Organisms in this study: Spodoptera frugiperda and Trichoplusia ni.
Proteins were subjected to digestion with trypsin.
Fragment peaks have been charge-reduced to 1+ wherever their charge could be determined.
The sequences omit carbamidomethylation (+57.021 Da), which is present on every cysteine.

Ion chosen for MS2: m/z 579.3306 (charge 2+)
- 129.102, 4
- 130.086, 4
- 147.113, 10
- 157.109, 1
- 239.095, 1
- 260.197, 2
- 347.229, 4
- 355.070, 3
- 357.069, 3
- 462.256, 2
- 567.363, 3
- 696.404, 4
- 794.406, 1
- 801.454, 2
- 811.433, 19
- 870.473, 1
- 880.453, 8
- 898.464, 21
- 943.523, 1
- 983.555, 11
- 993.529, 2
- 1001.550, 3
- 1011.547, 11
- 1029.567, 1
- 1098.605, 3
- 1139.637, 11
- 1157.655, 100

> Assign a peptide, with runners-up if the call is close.
RPSLLEDSIK
Est. probability: 0.99

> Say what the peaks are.
* 129.102 = y1-H2O
* 130.086 = y1-NH3
* 147.113 = y1
* 260.197 = y2
* 347.229 = y3
* 462.256 = y4
* 567.363 = b5
* 696.404 = b6
* 794.406 = b7-NH3
* 811.433 = b7
* 870.473 = a8
* 880.453 = b8-H2O
* 898.464 = b8
* 983.555 = a9
* 993.529 = b9-H2O
* 1001.550 = y9
* 1011.547 = b9
* 1157.655 = parent

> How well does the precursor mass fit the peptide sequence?
The expected m/z is 579.3299, making the error +1.3 ppm.